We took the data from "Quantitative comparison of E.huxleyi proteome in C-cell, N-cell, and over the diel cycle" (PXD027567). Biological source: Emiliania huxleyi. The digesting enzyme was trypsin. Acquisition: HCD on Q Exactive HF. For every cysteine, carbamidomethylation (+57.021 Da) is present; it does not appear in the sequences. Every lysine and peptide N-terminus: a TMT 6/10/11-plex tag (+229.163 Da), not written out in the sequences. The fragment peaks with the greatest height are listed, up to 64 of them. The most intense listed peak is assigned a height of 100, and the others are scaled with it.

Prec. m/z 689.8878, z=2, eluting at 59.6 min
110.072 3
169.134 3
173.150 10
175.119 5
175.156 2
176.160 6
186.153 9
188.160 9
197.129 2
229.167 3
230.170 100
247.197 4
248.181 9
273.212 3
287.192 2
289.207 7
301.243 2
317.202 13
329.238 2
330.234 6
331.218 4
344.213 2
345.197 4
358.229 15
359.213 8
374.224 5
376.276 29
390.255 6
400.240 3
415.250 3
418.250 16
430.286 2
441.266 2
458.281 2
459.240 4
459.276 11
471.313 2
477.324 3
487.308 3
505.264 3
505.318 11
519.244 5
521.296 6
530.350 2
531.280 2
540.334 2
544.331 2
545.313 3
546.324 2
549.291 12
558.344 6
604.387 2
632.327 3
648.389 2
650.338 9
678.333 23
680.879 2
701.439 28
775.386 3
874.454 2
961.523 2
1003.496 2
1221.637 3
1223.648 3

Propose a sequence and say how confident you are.
STMEPVEK
Probability correct: 99%
Could also be: none found

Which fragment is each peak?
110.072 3 unassigned
169.134 3 unassigned
173.150 10 unassigned
175.119 5 unassigned
175.156 2 unassigned
176.160 6 unassigned
186.153 9 unassigned
188.160 9 unassigned
197.129 2 unassigned
229.167 3 unassigned
230.170 100 intact tag
247.197 4 unassigned
248.181 9 unassigned
273.212 3 unassigned
287.192 2 unassigned
289.207 7 a(1)
301.243 2 unassigned
317.202 13 b(1)
329.238 2 unassigned
330.234 6 unassigned
331.218 4 unassigned
344.213 2 unassigned
345.197 4 unassigned
358.229 15 unassigned
359.213 8 unassigned
374.224 5 unassigned
376.276 29 y(1)
390.255 6 a(2)
400.240 3 b(2)-H2O
415.250 3 unassigned
418.250 16 b(2)
430.286 2 unassigned
441.266 2 unassigned
458.281 2 unassigned
459.240 4 unassigned
459.276 11 unassigned
471.313 2 unassigned
477.324 3 unassigned
487.308 3 y(2)-H2O
505.264 3 unassigned
505.318 11 y(2)
519.244 5 unassigned
521.296 6 a(3)
530.350 2 unassigned
531.280 2 b(3)-H2O
540.334 2 unassigned
544.331 2 unassigned
545.313 3 unassigned
546.324 2 unassigned
549.291 12 b(3)
558.344 6 unassigned
604.387 2 y(3)
632.327 3 unassigned
648.389 2 unassigned
650.338 9 a(4)
678.333 23 b(4)
680.879 2 precursor-H2O++
701.439 28 y(4)
775.386 3 b(5)
874.454 2 b(6)
961.523 2 y(6)
1003.496 2 b(7)
1221.637 3 unassigned
1223.648 3 unassigned

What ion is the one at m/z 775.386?
Ion b(5) is the peak at m/z 775.386: the first 5 residues (STMEP), charge 1+.

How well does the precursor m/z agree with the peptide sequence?
Computed m/z 689.8863, giving +2.2 ppm error.